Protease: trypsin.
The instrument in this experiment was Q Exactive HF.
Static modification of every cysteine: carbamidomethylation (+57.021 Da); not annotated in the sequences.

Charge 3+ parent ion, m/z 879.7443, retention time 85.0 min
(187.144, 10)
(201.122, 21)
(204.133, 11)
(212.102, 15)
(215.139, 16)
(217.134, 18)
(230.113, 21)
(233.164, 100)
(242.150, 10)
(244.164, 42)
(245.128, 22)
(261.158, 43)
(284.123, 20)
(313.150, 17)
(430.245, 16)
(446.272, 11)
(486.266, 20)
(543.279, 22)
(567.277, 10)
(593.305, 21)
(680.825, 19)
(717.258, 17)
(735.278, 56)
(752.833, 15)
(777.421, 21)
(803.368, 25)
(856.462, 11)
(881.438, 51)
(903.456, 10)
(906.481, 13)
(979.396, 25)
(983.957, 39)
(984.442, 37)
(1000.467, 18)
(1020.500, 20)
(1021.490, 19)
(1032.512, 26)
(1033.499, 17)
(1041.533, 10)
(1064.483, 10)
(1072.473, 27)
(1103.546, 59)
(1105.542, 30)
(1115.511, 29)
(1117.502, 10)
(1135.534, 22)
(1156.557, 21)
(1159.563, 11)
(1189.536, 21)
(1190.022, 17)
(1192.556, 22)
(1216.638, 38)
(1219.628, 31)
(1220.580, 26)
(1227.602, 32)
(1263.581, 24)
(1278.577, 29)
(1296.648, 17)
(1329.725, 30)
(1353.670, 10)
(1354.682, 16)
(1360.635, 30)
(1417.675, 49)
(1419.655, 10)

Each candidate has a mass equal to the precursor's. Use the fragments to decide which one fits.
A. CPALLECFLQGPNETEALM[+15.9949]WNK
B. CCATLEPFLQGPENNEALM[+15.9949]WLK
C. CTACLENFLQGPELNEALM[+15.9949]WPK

Candidate B. Per candidate, the matched b and y ions number 1 for A, 12 for B and 3 for C.

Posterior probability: 99%
Fragment matches: 446.272 y3; 593.305 y4; 777.421 y6; 906.481 y7; 1020.500 y8; 1263.581 y10; 1360.635 y11; 680.825 y11^2; 1417.675 y12; 903.456 y15^2; 735.278 b6; 979.396 b8; 1117.502 y9-17; 1296.648 y11-64; 1353.670 y12-64; 717.258 b6-18; 284.123 GPE internal; 486.266 PFLQ internal; 1354.682 y12-64+i